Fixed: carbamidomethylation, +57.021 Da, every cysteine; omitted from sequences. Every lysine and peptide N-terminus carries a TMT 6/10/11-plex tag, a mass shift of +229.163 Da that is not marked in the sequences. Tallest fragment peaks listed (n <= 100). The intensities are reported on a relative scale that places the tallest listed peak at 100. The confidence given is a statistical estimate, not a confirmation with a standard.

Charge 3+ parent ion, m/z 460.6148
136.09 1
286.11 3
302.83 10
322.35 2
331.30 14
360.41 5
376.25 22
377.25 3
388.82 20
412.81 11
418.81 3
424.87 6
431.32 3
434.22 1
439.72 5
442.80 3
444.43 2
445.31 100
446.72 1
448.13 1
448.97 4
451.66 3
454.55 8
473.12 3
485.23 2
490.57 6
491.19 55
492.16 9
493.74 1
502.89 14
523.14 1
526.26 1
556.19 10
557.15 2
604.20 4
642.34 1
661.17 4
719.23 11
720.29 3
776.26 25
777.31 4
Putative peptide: AAIAYGLDK
Certainty: about even, 50%
Competing matches: AALAYGLDK, about even, 50%
The I/L forms fit the peaks equally well.
Observed mass: 1378.823 Da
Matched peaks for the first candidate: y3++ = 302.83, y4++ = 331.30, y1+ = 376.25, y1+ 13C = 377.25, b6++ = 388.82, y5++ = 412.81, b7++ = 445.31, prec-H2O+++ = 454.55, y2-H2O+ = 473.12, y2+ = 491.19, y2+ 13C = 492.16, b8++ = 502.89, b4+ = 556.19, b4+ 13C = 557.15, y3+ = 604.20, y4+ = 661.17, b5+ = 719.23, b5+ 13C = 720.29, b6+ = 776.26, b6+ 13C = 777.31

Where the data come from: The specimen is from Mus musculus. The digestion used trypsin. Dissociation method: CID. Fragment m/z values are accurate only to about 0.5.